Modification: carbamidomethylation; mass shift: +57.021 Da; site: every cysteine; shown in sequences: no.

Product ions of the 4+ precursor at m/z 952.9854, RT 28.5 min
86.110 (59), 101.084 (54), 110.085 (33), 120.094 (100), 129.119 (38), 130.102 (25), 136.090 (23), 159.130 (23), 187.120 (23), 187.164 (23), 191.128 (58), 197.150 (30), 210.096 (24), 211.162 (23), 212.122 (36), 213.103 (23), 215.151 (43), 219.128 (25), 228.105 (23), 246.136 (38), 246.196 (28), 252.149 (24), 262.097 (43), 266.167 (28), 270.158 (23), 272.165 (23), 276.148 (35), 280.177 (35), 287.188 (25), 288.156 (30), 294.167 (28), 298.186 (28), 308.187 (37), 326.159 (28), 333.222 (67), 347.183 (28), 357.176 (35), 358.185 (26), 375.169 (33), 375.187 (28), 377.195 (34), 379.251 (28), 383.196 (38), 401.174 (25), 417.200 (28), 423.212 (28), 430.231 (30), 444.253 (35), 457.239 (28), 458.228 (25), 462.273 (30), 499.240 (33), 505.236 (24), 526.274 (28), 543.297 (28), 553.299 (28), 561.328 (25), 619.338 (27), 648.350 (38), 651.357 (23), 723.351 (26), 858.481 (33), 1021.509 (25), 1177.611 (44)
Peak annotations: 333.22 y3+, 462.27 y4+, 561.33 y5+, 648.35 y6+, 858.48 y8+, 1177.61 y11+, 347.18 b3+, 444.25 y4-H2O+, 272.17 y5-H2O++, 543.30 b5-H2O+
Candidates: {"AFQTLGVFGTSVITCITAQNTQGVHGVYPLSVESVK": "60%"}
Neutral mass: 3807.912 Da

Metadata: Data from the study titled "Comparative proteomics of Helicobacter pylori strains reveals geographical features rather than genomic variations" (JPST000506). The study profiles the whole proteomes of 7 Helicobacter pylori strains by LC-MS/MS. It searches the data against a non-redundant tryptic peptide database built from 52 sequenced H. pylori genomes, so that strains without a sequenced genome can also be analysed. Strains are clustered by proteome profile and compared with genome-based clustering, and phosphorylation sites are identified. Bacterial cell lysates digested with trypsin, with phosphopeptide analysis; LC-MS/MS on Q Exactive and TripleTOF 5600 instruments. Cleaved with trypsin.